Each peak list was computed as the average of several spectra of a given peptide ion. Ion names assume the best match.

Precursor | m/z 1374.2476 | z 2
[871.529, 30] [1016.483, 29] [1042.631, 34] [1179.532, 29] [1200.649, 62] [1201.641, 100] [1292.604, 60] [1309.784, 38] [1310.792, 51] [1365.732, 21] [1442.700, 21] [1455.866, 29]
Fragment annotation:
  871.529 y(9)
  1016.483 b(10)
  1179.532 b(11)
  1200.649 y(24)++
  1292.604 b(12)
  1365.732 parent-NH3++
  1455.866 y(15)
Plausible peptides:
* TFVPGQSNNAYIFPGLGLGLVISGAVR - 60%
* other - 40%

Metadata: Sample from Zea mays. Fragmentation technique: CID.